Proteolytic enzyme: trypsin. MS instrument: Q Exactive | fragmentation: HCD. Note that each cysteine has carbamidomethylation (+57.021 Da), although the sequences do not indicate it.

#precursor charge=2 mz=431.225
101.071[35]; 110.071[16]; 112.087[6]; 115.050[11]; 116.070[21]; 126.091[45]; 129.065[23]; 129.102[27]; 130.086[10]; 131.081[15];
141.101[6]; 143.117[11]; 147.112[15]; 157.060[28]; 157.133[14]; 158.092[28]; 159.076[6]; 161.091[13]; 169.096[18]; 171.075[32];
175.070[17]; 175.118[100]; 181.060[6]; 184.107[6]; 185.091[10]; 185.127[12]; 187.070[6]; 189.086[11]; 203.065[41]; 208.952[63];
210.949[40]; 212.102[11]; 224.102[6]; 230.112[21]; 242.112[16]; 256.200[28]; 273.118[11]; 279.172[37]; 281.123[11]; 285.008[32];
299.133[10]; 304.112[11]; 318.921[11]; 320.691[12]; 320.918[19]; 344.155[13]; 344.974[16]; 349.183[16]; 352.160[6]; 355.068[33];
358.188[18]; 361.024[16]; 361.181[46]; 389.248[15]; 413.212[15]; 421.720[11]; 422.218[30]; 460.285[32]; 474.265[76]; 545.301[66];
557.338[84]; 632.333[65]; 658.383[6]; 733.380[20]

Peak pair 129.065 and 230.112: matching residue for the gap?
Gap 101.047: threonine (T), residue mass 101.048.

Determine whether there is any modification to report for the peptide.
No, nothing to report.

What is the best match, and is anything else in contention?
GATSALADR [99%]

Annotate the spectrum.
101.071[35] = a2; 110.071[16] = unassigned; 112.087[6] = immonium R-NH3; 115.050[11] = unassigned; 116.070[21] = unassigned; 126.091[45] = unassigned; 129.065[23] = b2; 129.102[27] = unassigned; 130.086[10] = unassigned; 131.081[15] = unassigned;
141.101[6] = unassigned; 143.117[11] = unassigned; 147.112[15] = unassigned; 157.060[28] = unassigned; 157.133[14] = unassigned; 158.092[28] = y1-NH3; 159.076[6] = unassigned; 161.091[13] = unassigned; 169.096[18] = unassigned; 171.075[32] = unassigned;
175.070[17] = unassigned; 175.118[100] = y1; 181.060[6] = unassigned; 184.107[6] = unassigned; 185.091[10] = unassigned; 185.127[12] = unassigned; 187.070[6] = unassigned; 189.086[11] = unassigned; 203.065[41] = unassigned; 208.952[63] = unassigned;
210.949[40] = unassigned; 212.102[11] = b3-H2O; 224.102[6] = unassigned; 230.112[21] = b3; 242.112[16] = unassigned; 256.200[28] = unassigned; 273.118[11] = y2-NH3; 279.172[37] = unassigned; 281.123[11] = unassigned; 285.008[32] = unassigned;
299.133[10] = b4-H2O; 304.112[11] = unassigned; 318.921[11] = unassigned; 320.691[12] = unassigned; 320.918[19] = unassigned; 344.155[13] = y3-NH3; 344.974[16] = unassigned; 349.183[16] = unassigned; 352.160[6] = unassigned; 355.068[33] = unassigned;
358.188[18] = y7-H2O++; 361.024[16] = unassigned; 361.181[46] = y3; 389.248[15] = unassigned; 413.212[15] = unassigned; 421.720[11] = unassigned; 422.218[30] = precursor-H2O++; 460.285[32] = unassigned; 474.265[76] = y4; 545.301[66] = y5;
557.338[84] = unassigned; 632.333[65] = y6; 658.383[6] = unassigned; 733.380[20] = y7

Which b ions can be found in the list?
b2 and b3.